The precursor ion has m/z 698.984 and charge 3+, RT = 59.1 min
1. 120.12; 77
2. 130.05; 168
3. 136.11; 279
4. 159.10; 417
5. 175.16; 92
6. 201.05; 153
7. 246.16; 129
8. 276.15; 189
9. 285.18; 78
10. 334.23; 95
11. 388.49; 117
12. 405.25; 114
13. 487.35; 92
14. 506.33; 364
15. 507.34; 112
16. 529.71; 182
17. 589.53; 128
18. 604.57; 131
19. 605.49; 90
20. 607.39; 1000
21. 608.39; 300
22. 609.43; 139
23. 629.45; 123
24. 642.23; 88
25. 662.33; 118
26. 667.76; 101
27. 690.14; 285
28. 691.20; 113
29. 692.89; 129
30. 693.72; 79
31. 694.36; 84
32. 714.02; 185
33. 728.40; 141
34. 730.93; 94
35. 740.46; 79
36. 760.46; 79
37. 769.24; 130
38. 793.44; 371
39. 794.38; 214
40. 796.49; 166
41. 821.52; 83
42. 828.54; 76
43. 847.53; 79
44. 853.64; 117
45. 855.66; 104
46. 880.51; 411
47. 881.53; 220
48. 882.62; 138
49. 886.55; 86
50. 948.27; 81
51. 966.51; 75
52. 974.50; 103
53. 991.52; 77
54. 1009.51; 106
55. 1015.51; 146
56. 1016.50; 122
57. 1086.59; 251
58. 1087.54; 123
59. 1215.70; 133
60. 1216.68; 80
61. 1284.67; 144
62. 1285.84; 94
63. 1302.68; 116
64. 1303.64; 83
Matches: {"YGLLGHDDSGAESWTTETR": 0.99}
Mods: none
Chemical formula: C89H131N25O34
Bonds covered: 12 of 18
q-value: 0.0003
Residues whose order the peaks leave open: G2-L3, L4-G5, H6-G10
Peak assignments:
1. 120.12; 77 [?]
2. 130.05; 168 [?]
3. 136.11; 279 [imm. Y]
4. 159.10; 417 [imm. W]
5. 175.16; 92 [y1]
6. 201.05; 153 [?]
7. 246.16; 129 [?]
8. 276.15; 189 [y2]
9. 285.18; 78 [?]
10. 334.23; 95 [b3]
11. 388.49; 117 [?]
12. 405.25; 114 [y3]
13. 487.35; 92 [?]
14. 506.33; 364 [y4]
15. 507.34; 112 [y4 M+1]
16. 529.71; 182 [?]
17. 589.53; 128 [?]
18. 604.57; 131 [?]
19. 605.49; 90 [?]
20. 607.39; 1000 [y5]
21. 608.39; 300 [?]
22. 609.43; 139 [?]
23. 629.45; 123 [?]
24. 642.23; 88 [?]
25. 662.33; 118 [?]
26. 667.76; 101 [?]
27. 690.14; 285 [?]
28. 691.20; 113 [?]
29. 692.89; 129 [?]
30. 693.72; 79 [?]
31. 694.36; 84 [?]
32. 714.02; 185 [?]
33. 728.40; 141 [?]
34. 730.93; 94 [?]
35. 740.46; 79 [?]
36. 760.46; 79 [?]
37. 769.24; 130 [?]
38. 793.44; 371 [y6]
39. 794.38; 214 [y6 M+1]
40. 796.49; 166 [y14++]
41. 821.52; 83 [?]
42. 828.54; 76 [?]
43. 847.53; 79 [?]
44. 853.64; 117 [?]
45. 855.66; 104 [?]
46. 880.51; 411 [y7]
47. 881.53; 220 [?]
48. 882.62; 138 [?]
49. 886.55; 86 [?]
50. 948.27; 81 [?]
51. 966.51; 75 [y18++]
52. 974.50; 103 [?]
53. 991.52; 77 [y8-H2O]
54. 1009.51; 106 [y8]
55. 1015.51; 146 [b10]
56. 1016.50; 122 [?]
57. 1086.59; 251 [b11]
58. 1087.54; 123 [b11 M+1]
59. 1215.70; 133 [b12]
60. 1216.68; 80 [b12 M+1]
61. 1284.67; 144 [?]
62. 1285.84; 94 [?]
63. 1302.68; 116 [b13]
64. 1303.64; 83 [b13 M+1]

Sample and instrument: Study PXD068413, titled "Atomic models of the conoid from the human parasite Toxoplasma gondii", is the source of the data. Organism(s): Toxoplasma gondii. Digest: trypsin. The mass spectrometer was Orbitrap Eclipse. Fragment masses are of low resolution, good to about 0.5 m/z.